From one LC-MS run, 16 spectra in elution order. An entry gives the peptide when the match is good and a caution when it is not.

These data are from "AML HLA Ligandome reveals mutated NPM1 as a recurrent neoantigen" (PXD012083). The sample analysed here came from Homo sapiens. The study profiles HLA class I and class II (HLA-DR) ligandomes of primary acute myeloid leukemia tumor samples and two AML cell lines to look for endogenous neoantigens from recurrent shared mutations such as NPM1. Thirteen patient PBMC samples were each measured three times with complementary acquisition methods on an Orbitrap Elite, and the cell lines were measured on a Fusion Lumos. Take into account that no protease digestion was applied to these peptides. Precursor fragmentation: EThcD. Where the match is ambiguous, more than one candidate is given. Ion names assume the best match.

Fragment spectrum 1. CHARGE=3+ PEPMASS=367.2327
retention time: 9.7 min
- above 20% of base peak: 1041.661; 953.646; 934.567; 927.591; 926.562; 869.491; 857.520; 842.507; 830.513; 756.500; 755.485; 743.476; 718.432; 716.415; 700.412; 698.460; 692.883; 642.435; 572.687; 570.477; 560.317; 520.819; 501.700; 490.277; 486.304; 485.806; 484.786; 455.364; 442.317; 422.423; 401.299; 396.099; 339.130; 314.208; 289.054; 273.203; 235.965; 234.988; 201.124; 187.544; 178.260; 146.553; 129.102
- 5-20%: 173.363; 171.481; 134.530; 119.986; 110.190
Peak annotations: 486.304 is y9^2 | 560.317 is z5 | 442.317 is c4 | 642.435 is c6 | 743.476 is c7 | 857.520 is c8 | 485.806 is c9^2 | 129.102 is y1-H2O
Likeliest peptide: KAKPVTTNLK
Match confidence: 0.99
Calculated monoisotopic mass: 1098.6761 Da
Matched intensity: 23%

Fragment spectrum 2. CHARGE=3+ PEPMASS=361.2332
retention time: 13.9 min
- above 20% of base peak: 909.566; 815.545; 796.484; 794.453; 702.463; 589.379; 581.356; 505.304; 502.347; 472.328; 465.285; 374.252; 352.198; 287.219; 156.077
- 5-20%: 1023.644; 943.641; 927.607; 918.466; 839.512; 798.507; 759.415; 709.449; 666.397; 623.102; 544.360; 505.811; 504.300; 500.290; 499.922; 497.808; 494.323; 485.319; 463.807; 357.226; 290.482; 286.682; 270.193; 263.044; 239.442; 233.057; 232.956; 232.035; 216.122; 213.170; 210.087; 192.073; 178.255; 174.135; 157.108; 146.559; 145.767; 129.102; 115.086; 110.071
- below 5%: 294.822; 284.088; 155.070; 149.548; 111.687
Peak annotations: 156.077 is y1 | 494.323 is z4 | 581.356 is z5 | 709.449 is z6 | 796.484 is z7 | 909.566 is z8 | 270.193 is b2 | 357.226 is b3 | 485.319 is b4 | 286.682 is b5^2 | 463.807 is b8^2 | 174.135 is c1 | 287.219 is c2 | 374.252 is c3 | 502.347 is c4 | 589.379 is c5 | 702.463 is c6 | 815.545 is c7 | 943.641 is c8 | 472.328 is c8^2 | 110.071 is imm. H
Likeliest peptide: RLSKSIIKH
Match confidence: 0.99
Calculated monoisotopic mass: 1080.6768 Da
Matched intensity: 67%

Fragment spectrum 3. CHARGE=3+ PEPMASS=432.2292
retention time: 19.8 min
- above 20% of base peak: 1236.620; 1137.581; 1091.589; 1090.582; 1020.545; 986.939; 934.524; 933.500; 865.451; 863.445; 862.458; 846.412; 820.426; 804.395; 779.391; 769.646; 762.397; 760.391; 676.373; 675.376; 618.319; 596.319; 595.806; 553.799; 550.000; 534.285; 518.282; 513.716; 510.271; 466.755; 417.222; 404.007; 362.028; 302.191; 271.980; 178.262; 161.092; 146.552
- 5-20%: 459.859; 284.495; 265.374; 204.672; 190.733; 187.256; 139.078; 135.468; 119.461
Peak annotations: 518.282 is y10^2 | 553.799 is y11^2 | 762.397 is z7 | 417.222 is z8^2 | 466.755 is z9^2 | 510.271 is z10^2 | 1090.582 is z11 | 596.319 is z12^2 | 534.285 is c6 | 779.391 is c9 | 1137.581 is c12 | 595.806 is y12-NH3^2 | 676.373 is z6+H | 1020.545 is z10+H | 161.092 is a2 | 1091.589 is z11 iso1
Likeliest peptide: STASVASASTTRR
Match confidence: 0.99
Calculated monoisotopic mass: 1293.6637 Da
Matched intensity: 40%

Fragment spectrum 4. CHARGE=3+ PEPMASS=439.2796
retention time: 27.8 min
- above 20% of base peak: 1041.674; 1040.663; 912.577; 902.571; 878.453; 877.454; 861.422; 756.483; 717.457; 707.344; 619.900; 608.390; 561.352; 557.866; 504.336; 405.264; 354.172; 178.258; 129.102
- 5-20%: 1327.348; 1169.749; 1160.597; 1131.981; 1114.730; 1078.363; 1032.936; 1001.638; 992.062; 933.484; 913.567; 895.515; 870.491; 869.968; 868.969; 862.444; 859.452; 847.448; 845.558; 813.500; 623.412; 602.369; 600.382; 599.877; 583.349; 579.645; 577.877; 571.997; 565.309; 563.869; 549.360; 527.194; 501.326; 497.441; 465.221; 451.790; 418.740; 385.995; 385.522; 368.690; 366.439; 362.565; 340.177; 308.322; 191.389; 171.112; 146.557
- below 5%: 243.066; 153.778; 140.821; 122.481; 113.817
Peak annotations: 600.382 is z6 | 756.483 is z7 | 813.500 is z8 | 912.577 is z9 | 1040.663 is z10 | 549.360 is b10^2 | 599.877 is b11^2 | 405.264 is c3 | 504.336 is c4 | 561.352 is c5 | 717.457 is c6 | 845.558 is c7 | 902.571 is c8 | 451.790 is c8^2 | 1001.638 is c9 | 501.326 is c9^2 | 1114.730 is c10 | 557.866 is c10^2 | 608.390 is c11^2 | 1041.674 is z10+H
Likeliest peptide: MKKVGRKGVITV
Match confidence: 0.98
Calculated monoisotopic mass: 1314.8170 Da
Matched intensity: 37%

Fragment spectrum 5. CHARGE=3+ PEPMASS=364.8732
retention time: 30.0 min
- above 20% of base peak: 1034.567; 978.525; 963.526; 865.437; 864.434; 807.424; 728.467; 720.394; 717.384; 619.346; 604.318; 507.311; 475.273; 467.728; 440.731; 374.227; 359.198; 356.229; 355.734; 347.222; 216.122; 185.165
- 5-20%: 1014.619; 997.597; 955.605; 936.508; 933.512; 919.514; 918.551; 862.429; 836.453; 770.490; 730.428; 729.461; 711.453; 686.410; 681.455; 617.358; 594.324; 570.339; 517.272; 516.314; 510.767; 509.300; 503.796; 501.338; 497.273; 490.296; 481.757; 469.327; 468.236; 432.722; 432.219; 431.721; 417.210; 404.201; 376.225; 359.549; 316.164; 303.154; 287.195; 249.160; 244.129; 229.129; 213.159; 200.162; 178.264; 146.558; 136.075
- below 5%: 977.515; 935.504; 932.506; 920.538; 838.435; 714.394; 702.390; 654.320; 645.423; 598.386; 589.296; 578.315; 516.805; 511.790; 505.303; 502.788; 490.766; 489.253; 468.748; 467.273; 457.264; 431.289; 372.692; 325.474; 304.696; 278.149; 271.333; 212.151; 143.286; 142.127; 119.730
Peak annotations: 717.384 is y6 | 359.198 is y6^2 | 440.731 is y7^2 | 497.273 is y8^2 | 287.195 is z2 | 374.227 is z3 | 475.273 is z4 | 604.318 is z5 | 864.434 is z7 | 432.722 is z7^2 | 977.515 is z8 | 213.159 is b2 | 376.225 is b3 | 490.296 is c4 | 619.346 is c5 | 720.394 is c6 | 807.424 is c7 | 963.526 is c8 | 431.721 is y7-H2O^2 | 432.219 is y7-NH3^2 | 865.437 is z7+H | 978.525 is z8+H | 185.165 is a2 | 136.075 is imm. Y
Likeliest peptide: VLYPETSRK
Match confidence: 0.99
Calculated monoisotopic mass: 1091.5975 Da
Matched intensity: 53%

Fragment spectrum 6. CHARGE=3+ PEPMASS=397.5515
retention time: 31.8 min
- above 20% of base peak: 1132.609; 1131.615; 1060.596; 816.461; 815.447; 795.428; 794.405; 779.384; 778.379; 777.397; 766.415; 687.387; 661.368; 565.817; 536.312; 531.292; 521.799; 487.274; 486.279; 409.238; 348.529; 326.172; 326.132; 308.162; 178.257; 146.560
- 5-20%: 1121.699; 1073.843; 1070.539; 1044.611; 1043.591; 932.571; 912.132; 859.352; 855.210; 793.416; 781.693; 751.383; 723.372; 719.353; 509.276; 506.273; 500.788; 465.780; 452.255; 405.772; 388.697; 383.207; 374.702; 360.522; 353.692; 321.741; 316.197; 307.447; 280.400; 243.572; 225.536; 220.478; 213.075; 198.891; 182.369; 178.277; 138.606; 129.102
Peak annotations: 316.197 is y7^3 | 661.368 is z5 | 409.238 is z6^2 | 465.780 is z7^2 | 531.292 is c4 | 687.387 is c5 | 815.447 is c6 | 486.279 is c7^2 | 521.799 is c8^2 | 816.461 is y6-NH3 | 506.273 is z4+H
Likeliest peptide: DELRRQRAF
Match confidence: 0.99
Calculated monoisotopic mass: 1189.6316 Da
Matched intensity: 26%

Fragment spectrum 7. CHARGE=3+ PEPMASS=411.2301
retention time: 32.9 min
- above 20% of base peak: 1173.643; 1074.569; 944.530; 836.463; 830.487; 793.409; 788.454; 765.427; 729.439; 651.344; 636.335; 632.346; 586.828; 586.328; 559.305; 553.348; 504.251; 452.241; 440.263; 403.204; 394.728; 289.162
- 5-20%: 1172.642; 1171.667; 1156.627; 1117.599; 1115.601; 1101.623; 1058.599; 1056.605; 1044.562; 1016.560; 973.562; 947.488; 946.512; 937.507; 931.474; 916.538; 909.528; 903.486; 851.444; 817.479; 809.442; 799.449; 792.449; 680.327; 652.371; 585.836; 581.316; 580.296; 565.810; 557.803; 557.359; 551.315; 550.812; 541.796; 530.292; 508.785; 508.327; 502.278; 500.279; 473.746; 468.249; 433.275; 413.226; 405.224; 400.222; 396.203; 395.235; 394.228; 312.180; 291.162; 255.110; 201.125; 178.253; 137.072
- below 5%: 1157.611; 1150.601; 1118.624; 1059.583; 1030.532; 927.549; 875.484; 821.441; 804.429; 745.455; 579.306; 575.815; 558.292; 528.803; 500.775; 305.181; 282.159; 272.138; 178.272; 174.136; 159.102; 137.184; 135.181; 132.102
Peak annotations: 132.102 is y1 | 745.455 is y6 | 729.439 is z6 | 830.487 is z7 | 944.530 is z8 | 550.812 is z9^2 | 272.138 is b2 | 500.279 is b8^2 | 289.162 is c2 | 403.204 is c3 | 504.251 is c4 | 632.346 is c5 | 788.454 is c6 | 394.728 is c6^2 | 903.486 is c7 | 452.241 is c7^2 | 1016.560 is c8 | 508.785 is c8^2 | 1117.599 is c9 | 559.305 is c9^2 | 255.110 is b2-NH3 | 541.796 is b9-H2O^2 | 405.224 is parent-H2O^3 | 551.315 is z9^2 iso1
Likeliest peptide: DRNTKRDITL
Match confidence: 0.99
Calculated monoisotopic mass: 1230.6680 Da
Matched intensity: 32%

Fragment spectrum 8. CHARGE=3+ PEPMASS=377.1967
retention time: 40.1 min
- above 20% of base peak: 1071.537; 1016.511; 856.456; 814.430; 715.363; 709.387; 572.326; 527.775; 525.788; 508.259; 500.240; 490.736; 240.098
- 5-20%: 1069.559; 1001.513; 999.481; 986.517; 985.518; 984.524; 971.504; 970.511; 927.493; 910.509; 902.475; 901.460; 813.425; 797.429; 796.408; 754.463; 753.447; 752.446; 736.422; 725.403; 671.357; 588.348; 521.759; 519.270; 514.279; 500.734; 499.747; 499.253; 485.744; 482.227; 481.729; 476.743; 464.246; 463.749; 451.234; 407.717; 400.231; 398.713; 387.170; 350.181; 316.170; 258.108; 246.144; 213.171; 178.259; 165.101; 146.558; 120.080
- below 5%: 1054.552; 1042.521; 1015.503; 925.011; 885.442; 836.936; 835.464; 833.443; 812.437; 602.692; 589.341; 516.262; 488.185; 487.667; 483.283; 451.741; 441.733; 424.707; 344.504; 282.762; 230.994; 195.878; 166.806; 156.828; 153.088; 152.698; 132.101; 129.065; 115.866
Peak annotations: 132.101 is y1 | 246.144 is y2 | 588.348 is y5 | 725.403 is y6 | 572.326 is z5 | 709.387 is z6 | 856.456 is z7 | 984.524 is z8 | 258.108 is b2 | 499.747 is b8^2 | 715.363 is c5 | 814.430 is c6 | 407.717 is c6^2 | 901.460 is c7 | 451.234 is c7^2 | 1015.503 is c8 | 508.259 is c8^2 | 985.518 is z8+H | 240.098 is b2-H2O | 387.170 is b3-H2O | 490.736 is b8-H2O^2 | 813.425 is c6-H | 120.080 is imm. F | 986.517 is z8+H iso1
Likeliest peptide: EQFHRVSNL
Match confidence: 0.99
Calculated monoisotopic mass: 1128.5676 Da
Matched intensity: 48%

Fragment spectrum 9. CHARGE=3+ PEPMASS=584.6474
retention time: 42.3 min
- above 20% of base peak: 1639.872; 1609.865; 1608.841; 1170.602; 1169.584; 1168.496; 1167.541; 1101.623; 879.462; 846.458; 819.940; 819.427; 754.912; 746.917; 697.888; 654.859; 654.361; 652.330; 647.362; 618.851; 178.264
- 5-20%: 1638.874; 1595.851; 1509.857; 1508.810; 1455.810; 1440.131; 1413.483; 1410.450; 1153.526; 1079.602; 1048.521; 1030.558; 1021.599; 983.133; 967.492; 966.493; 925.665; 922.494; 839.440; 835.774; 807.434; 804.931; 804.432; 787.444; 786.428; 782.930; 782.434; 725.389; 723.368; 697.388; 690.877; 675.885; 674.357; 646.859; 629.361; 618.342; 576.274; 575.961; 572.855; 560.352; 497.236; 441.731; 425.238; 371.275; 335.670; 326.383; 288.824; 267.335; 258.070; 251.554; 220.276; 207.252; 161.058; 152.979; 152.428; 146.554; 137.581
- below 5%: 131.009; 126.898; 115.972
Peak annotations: 654.859 is y11^2 | 754.912 is y13^2 | 652.330 is z5 | 723.368 is z6 | 879.462 is z7 | 966.493 is z8 | 1079.602 is z9 | 618.342 is z10^2 | 646.859 is z11^2 | 746.917 is z13^2 | 804.432 is z14^2 | 674.357 is c6 | 787.444 is c7 | 1030.558 is c9 | 1101.623 is c10 | 629.361 is c11^2 | 697.888 is c12^2 | 1508.810 is c13 | 819.427 is c14^2 | 497.236 is z4+H | 839.440 is b8-H2O | 786.428 is c7-H | 804.931 is z14^2 iso1
Likeliest peptide: QDLSGRISRARHNEL
Match confidence: 0.99
Calculated monoisotopic mass: 1750.9187 Da
Matched intensity: 38%

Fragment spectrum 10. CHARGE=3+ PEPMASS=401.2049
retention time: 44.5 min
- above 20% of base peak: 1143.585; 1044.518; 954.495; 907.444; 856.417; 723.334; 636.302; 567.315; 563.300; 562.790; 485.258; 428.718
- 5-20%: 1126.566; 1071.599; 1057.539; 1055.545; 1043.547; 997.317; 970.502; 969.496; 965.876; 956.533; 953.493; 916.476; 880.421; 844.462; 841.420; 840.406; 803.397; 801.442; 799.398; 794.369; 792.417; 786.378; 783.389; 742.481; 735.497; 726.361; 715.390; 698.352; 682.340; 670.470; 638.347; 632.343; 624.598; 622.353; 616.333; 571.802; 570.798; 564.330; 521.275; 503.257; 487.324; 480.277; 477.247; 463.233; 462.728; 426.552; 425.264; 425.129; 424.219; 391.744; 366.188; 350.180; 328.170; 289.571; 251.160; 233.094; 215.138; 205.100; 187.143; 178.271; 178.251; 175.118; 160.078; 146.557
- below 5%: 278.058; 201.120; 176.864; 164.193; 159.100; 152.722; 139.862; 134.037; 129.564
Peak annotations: 175.118 is y1 | 425.264 is y3 | 698.352 is y6 | 799.398 is y7 | 856.417 is y8 | 428.718 is y8^2 | 969.496 is y9 | 485.258 is y9^2 | 159.100 is z1 | 480.277 is z4 | 567.315 is z5 | 682.340 is z6 | 783.389 is z7 | 840.406 is z8 | 953.493 is z9 | 477.247 is z9^2 | 233.094 is b2 | 521.275 is c5 | 636.302 is c6 | 723.334 is c7 | 794.369 is c8 | 907.444 is c9 | 1044.518 is c10 | 841.420 is z8+H | 954.495 is z9+H | 1055.545 is z10+H | 328.170 is b3-H2O | 205.100 is a2 | 187.143 is internal TI-CO | 215.138 is internal TI | 970.502 is y9 iso1
Likeliest peptide: MTIGTDSALHR
Match confidence: 0.99
Calculated monoisotopic mass: 1200.5921 Da
Matched intensity: 55%

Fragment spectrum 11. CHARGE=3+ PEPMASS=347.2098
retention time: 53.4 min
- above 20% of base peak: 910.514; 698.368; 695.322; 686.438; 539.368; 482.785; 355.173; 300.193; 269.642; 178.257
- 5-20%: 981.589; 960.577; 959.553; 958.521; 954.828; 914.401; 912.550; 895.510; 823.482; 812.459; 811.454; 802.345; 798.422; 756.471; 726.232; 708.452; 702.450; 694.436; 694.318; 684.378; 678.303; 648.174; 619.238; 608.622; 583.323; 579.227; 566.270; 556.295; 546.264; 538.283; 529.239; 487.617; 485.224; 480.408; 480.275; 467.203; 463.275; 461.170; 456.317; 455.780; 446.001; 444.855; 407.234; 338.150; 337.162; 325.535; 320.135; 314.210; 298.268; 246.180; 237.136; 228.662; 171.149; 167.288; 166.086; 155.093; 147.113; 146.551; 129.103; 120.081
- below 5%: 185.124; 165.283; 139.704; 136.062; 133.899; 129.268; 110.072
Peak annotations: 147.113 is y1 | 246.180 is y2 | 456.317 is y4 | 228.662 is y4^2 | 407.234 is y7^2 | 910.514 is z8 | 811.454 is c7 | 129.103 is y1-H2O | 314.210 is a3
Likeliest peptide: ILDNQPIVK
Match confidence: 0.80

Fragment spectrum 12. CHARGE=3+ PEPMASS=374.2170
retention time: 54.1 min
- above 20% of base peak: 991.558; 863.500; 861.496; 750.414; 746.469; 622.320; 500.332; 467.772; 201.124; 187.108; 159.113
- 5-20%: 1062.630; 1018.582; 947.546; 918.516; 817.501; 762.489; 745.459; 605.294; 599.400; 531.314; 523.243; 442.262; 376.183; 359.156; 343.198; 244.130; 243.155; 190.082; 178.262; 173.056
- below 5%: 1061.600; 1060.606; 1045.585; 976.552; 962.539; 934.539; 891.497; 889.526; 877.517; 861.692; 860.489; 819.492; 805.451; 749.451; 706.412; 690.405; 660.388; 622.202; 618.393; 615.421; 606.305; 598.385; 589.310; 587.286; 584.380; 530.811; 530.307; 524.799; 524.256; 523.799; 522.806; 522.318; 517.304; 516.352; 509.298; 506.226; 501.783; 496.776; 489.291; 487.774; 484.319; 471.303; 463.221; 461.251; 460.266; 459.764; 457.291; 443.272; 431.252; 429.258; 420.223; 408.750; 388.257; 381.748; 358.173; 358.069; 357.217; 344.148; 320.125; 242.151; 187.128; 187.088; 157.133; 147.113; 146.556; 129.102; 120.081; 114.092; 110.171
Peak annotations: 147.113 is y1 | 388.257 is y3 | 516.352 is y4 | 615.421 is y5 | 762.489 is y6 | 381.748 is y6^2 | 877.517 is y7 | 934.539 is y8 | 467.772 is y8^2 | 517.304 is y9^2 | 500.332 is z4 | 599.400 is z5 | 746.469 is z6 | 861.496 is z7 | 431.252 is z7^2 | 918.516 is z8 | 459.764 is z8^2 | 509.298 is z9^2 | 187.108 is b2 | 244.130 is b3 | 359.156 is b4 | 506.226 is b5 | 605.294 is b6 | 487.774 is b9^2 | 376.183 is c4 | 622.320 is c6 | 750.414 is c7 | 863.500 is c8 | 991.558 is c9 | 129.102 is y1-H2O | 745.459 is y6-NH3 | 860.489 is y7-NH3 | 587.286 is b6-H2O | 159.113 is a2 | 173.056 is internal GD | 242.151 is internal IQ | 320.125 is internal GDF | 120.081 is imm. F | 460.266 is z8^2 iso1
Likeliest peptide: SVGDFVKIQK
Match confidence: 0.99
Calculated monoisotopic mass: 1119.6288 Da
Matched intensity: 73%

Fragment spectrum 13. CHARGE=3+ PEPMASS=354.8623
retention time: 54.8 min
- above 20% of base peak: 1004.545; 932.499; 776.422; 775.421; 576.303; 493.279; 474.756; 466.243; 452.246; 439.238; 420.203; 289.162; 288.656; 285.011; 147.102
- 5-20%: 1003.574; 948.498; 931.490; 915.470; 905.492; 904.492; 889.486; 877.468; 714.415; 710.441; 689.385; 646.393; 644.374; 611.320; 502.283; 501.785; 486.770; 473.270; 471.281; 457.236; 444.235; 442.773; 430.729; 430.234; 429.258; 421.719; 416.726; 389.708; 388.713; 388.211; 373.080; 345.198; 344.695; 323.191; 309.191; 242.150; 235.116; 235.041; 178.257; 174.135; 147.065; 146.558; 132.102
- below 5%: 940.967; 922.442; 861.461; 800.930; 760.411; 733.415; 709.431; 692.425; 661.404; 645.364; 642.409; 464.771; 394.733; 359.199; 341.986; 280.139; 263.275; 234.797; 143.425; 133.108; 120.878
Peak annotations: 132.102 is y1 | 644.374 is z6 | 775.421 is z7 | 388.211 is z7^2 | 280.139 is b4^2 | 430.729 is b7^2 | 931.490 is b8 | 466.243 is b8^2 | 289.162 is c2 | 420.203 is c3 | 576.303 is c4 | 288.656 is c4^2 | 689.385 is c5 | 345.198 is c5^2 | 776.422 is c6 | 388.713 is c6^2 | 877.468 is c7 | 439.238 is c7^2 | 948.498 is c8 | 474.756 is c8^2 | 421.719 is b7-H2O^2 | 457.236 is b8-H2O^2
Likeliest peptide: DRMRLSTAL
Match confidence: 0.98
Calculated monoisotopic mass: 1061.5652 Da
Matched intensity: 49%

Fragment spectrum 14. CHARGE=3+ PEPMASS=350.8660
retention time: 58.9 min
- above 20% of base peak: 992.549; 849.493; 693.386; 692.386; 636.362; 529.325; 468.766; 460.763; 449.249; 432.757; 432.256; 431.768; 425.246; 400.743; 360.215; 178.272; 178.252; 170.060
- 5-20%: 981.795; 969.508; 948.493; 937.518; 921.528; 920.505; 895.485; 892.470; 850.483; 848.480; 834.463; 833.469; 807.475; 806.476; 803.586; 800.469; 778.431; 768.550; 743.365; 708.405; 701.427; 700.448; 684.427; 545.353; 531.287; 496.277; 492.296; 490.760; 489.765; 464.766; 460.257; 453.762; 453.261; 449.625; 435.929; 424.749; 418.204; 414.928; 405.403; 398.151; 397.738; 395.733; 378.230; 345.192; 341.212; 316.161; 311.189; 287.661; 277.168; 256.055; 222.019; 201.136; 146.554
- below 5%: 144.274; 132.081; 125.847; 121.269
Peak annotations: 432.256 is y4 | 708.405 is y6 | 432.757 is y7^2 | 529.325 is z5 | 692.386 is z6 | 848.480 is z7 | 424.749 is z7^2 | 460.257 is b7^2 | 360.215 is c2 | 636.362 is c4 | 693.386 is c5 | 849.493 is c6 | 425.246 is c6^2 | 468.766 is c7^2 | 345.192 is parent-NH3^3
Likeliest peptide: WRYIGRSL
Match confidence: 0.99
Calculated monoisotopic mass: 1049.5770 Da
Matched intensity: 45%

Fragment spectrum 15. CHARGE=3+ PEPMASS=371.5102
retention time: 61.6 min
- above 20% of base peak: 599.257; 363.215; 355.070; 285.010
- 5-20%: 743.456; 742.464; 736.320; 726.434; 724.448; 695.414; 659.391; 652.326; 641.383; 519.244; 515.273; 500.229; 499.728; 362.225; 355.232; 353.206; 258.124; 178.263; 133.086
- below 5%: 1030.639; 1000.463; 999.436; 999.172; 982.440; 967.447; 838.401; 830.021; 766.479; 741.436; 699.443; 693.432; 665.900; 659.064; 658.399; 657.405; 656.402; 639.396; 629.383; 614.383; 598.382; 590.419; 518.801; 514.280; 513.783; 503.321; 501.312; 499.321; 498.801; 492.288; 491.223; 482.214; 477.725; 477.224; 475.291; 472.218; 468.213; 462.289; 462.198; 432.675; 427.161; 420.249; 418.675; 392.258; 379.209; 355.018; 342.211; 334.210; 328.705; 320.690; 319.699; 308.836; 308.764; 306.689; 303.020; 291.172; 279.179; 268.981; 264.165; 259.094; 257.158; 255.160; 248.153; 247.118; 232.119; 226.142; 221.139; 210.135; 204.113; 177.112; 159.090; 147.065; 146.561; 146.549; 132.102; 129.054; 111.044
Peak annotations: 132.102 is y1 | 515.273 is z4 | 652.326 is z5 | 838.401 is z6 | 967.447 is z7 | 259.094 is b2 | 491.223 is b7^2 | 462.198 is c3 | 599.257 is c4 | 736.320 is c5 | 499.728 is c7^2 | 427.161 is b3-H2O | 432.675 is b6-H2O^2 | 482.214 is b7-H2O^2 | 159.090 is imm. W | 500.229 is c7^2 iso1
Likeliest peptide: EEWHHYVL
Match confidence: 0.90
Calculated monoisotopic mass: 1111.5087 Da
Matched intensity: 15%

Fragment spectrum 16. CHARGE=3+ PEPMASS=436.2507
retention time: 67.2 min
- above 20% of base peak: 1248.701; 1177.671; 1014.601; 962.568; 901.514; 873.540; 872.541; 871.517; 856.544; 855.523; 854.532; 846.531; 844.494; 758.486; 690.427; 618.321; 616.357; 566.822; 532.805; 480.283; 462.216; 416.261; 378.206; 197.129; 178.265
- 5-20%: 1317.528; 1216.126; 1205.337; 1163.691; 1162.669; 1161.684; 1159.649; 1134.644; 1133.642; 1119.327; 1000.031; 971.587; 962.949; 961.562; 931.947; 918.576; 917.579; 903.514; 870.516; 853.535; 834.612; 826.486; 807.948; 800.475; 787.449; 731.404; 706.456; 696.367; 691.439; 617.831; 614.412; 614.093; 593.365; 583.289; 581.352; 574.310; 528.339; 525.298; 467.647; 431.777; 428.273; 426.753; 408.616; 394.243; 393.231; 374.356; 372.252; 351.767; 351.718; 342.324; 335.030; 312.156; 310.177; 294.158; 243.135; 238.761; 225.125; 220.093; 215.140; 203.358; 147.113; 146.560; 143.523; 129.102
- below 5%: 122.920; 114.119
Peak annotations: 147.113 is y1 | 310.177 is y2 | 480.283 is y4 | 593.365 is y5 | 706.456 is y6 | 431.777 is y7^2 | 532.805 is y9^2 | 294.158 is z2 | 690.427 is z6 | 846.531 is z7 | 961.562 is z8 | 1161.684 is z10 | 581.352 is z10^2 | 243.135 is b2 | 462.216 is c4 | 618.321 is c5 | 731.404 is c6 | 844.494 is c7 | 901.514 is c8 | 1014.601 is c9 | 129.102 is y1-H2O | 691.439 is z6+H | 962.568 is z8+H | 225.125 is b2-H2O | 312.156 is b3-H2O | 583.289 is b5-H2O | 696.367 is b6-H2O | 215.140 is a2
Likeliest peptide: EISDRLIGIYK
Match confidence: 0.99
Calculated monoisotopic mass: 1305.7293 Da
Matched intensity: 41%